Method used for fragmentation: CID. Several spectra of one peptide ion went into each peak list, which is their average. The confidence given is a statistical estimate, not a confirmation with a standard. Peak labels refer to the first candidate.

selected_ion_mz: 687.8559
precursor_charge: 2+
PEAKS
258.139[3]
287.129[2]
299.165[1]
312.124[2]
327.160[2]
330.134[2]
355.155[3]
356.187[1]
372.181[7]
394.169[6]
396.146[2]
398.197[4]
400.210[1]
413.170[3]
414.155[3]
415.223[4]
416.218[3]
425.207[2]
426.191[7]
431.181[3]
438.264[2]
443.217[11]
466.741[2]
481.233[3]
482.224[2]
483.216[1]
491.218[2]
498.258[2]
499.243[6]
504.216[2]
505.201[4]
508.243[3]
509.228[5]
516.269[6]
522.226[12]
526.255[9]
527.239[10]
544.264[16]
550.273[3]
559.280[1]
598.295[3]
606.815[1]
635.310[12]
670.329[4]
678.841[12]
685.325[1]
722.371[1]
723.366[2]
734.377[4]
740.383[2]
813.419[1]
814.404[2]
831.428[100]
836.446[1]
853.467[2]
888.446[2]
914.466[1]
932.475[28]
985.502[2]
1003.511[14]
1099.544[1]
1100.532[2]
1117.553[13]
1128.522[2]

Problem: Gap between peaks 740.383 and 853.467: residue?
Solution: The gap comes to 113.084. The residue that fits is leucine or isoleucine (L/I), residue mass 113.084.

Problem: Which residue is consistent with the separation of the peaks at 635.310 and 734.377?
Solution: The residue mass of valine (V) is 99.068, which matches the gap of 99.067.

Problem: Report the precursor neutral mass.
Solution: 1373.697 Da [(m/z − 1.00728) × 2].

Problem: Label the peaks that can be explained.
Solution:
ion	m/z
y3 +C(cam)SK	394.17
y4 +Q	522.23
y5 +I	635.31
y6 +V	734.38
y7 +P	831.43
y7 2+	416.22
y8 +T	932.48
y8 2+	466.74
y9 +A	1003.51
y10 +N	1117.55
y10 2+	559.28
b3 +SGI	258.14
b4 +N	372.18
b5 +A	443.22
b6 +T	544.26
b8 +PV	740.38
b9 +I	853.47
y4-H2O	504.22
y4-NH3	505.20
y7-H2O	813.42
y7-NH3	814.40
y8-H2O	914.47
y9-H2O	985.50
y10-H2O	1099.54
y10-NH3	1100.53
y10-H2O 2+	550.27
y11-H2O 2+	606.82
b4-NH3	355.16
b5-H2O	425.21
b5-NH3	426.19
b6-H2O	526.26
b6-NH3	527.24
b8-H2O	722.37
b9-NH3	836.45
a5	415.22
a6	516.27
prec-H2O 2+	678.84
internal NAT	287.13
internal INA	299.17
internal GINA	356.19
internal INAT	400.21
internal PVIQ	438.26
internal PVIQC(cam)	598.30
internal PVIQC(cam)S	685.33

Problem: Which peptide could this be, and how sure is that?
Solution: SGINATPVIQC(cam)SK (0.99)

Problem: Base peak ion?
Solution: At m/z 831.428 the ion is y7, which denotes the last 7 residues (PVIQCSK), charge 1+.

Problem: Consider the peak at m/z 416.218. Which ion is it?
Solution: What appears at m/z 416.218 is y7 2+, namely the last 7 residues (PVIQCSK), charge 2+.